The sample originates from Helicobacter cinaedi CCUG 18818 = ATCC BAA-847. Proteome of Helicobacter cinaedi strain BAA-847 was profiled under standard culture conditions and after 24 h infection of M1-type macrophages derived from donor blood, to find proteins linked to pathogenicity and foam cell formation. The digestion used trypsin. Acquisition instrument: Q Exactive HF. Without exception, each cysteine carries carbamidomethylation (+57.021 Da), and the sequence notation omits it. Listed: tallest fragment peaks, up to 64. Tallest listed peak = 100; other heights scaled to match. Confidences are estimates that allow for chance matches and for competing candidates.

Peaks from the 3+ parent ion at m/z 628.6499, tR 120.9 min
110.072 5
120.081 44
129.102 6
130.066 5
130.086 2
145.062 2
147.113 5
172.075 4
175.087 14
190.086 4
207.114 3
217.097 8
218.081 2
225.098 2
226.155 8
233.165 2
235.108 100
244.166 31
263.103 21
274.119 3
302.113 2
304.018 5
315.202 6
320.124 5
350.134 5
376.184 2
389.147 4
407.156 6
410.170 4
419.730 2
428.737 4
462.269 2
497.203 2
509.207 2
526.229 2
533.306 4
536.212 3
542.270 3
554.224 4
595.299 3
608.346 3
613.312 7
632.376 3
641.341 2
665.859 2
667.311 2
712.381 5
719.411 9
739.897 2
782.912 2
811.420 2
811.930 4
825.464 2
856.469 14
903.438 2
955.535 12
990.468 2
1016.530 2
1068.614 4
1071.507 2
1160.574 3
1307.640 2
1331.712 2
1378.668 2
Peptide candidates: {"DFGSFDFIVHSVAFAPK": "secure"}
Chemical formula: C91H126N20O24
Theoretical neutral mass: 1882.9254 Da
Precursor error: +1.3 ppm
Bond coverage: 15 of 16
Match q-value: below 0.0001
Species: Helicobacter cinaedi
Order not shown by the fragments: D1-F2
Ion assignments:
147.113	y1 +K
244.166	y2 +P
315.202	y3 +A
462.269	y4 +F
533.306	y5 +A
632.376	y6 +V
719.411	y7 +S
856.469	y8 +H
428.737	y8²⁺
955.535	y9 +V
1068.614	y10 +I
608.346	y11²⁺ +F
665.859	y12²⁺ +D
782.912	y14²⁺ +SF
811.420	y15²⁺ +G
263.103	b2 +DF
320.124	b3 +G
407.156	b4 +S
554.224	b5 +F
129.102	y1-H2O
130.086	y1-NH3
226.155	y2-H2O
419.730	y8-H2O²⁺
302.113	b3-H2O
389.147	b4-H2O
536.212	b5-H2O
667.311	b12-H2O²⁺
235.108	a2
526.229	a5
145.062	int(GS)
225.098	int(HS)
350.134	int(SFD)
376.184	int(DFI)
410.170	int(FDF)
497.203	int(SFDF)
110.072	Imm-H
120.081	Imm-F